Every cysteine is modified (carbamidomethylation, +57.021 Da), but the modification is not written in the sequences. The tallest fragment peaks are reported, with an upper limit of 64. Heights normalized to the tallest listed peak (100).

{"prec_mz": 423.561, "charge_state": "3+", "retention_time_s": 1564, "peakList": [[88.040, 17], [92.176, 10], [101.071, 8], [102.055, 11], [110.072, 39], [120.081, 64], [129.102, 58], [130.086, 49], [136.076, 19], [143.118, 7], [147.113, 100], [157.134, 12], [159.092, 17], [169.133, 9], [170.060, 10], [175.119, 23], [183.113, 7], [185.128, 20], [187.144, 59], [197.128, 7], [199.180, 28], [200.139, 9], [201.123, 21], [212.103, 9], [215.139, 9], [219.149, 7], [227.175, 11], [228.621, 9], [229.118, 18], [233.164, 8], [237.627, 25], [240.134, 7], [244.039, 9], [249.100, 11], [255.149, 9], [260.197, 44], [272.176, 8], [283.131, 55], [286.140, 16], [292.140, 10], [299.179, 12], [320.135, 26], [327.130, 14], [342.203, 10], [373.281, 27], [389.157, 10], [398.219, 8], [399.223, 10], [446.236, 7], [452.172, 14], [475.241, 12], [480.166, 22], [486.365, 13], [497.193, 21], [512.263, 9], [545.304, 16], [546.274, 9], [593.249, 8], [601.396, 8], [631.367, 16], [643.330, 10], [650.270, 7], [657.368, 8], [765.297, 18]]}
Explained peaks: D immonium (88.040), a(1) (102.055), H immonium (110.072), y(1)-H2O (129.102), y(1)-NH3 (130.086), y(1) (147.113), y(3)^2+ (187.144), y(2) (260.197), int. IGD (286.140), b(3)-H2O (320.135), int. DIL (342.203), y(3) (373.281), int. IGDI (399.223), b(4)-H2O (480.166), y(4) (486.365), b(5)-H2O (593.249), y(5) (601.396), b(6)-H2O (650.270), b(7)-H2O (765.297)
Putative IDs:
1. EAHCIGDILIK - 0.99
Mods: only the fixed ones; Calculated monoisotopic mass: 1267.6595 Da; Backbone bonds with an ion: 5 of 10; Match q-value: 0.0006; From protein: Formyltetrahydrofolate deformylase (purU, B6EI15); Residues: 91-101

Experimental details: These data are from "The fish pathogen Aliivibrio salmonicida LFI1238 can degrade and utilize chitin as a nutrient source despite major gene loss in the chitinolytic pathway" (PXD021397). organism=Aliivibrio salmonicida LFI1238. Sample conditions: strain: LFI1238; medium: minimal medium with 1% beta-chitin as sole carbon source; time: mid-exponential phase. Proteolysis was carried out with trypsin. Acquired on Q Exactive with HCD.